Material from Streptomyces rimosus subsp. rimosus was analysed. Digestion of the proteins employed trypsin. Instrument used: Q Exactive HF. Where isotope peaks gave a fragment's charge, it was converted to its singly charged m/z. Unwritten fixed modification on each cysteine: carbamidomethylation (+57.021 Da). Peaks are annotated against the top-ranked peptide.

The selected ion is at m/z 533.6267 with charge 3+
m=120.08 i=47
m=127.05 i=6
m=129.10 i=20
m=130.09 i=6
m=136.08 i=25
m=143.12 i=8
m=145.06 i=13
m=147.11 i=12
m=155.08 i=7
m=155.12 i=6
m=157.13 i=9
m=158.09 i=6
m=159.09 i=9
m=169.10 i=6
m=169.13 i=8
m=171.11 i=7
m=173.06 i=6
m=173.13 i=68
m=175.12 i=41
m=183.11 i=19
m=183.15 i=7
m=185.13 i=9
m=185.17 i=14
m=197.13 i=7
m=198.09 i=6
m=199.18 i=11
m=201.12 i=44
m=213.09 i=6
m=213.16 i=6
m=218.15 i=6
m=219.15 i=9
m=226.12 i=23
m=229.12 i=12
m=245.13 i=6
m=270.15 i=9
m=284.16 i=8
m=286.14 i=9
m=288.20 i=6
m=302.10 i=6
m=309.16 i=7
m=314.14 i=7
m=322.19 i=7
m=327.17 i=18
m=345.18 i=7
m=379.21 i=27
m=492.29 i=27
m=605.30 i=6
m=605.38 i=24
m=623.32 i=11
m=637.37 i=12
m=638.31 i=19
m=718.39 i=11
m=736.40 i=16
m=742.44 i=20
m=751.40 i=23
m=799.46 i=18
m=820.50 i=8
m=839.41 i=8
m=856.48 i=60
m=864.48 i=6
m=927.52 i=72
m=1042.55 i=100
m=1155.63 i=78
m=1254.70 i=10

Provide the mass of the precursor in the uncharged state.
1597.858 Da [(m/z − 1.00728) × 3].

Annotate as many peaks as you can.
175.12 (y1 +R), 322.19 (y2 +F), 379.21 (y3 +G), 492.29 (y4 +L), 605.38 (y5 +L), 742.44 (y6 +H), 799.46 (y7 +G), 856.48 (y8 +G), 927.52 (y9 +A), 1042.55 (y10 +D), 1155.63 (y11 +L), 1254.70 (y12 +V), 145.06 (b2 +GS), 345.18 (b4 +VT), 158.09 (y1-NH3), 127.05 (b2-H2O), 226.12 (b3-H2O), 327.17 (b4-H2O), 143.12 (int. LG-CO), 171.11 (int. LG), 173.13 (int. VT-CO), 183.11 (int. VT-H2O), 185.17 (int. VL-CO), 201.12 (int. VT), 213.16 (int. VL), 229.12 (int. LD), 120.08 (immonium F)

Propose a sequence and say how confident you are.
GSVTVLDAGGHLLGFR
Chance of being right: 99%
Other contenders: none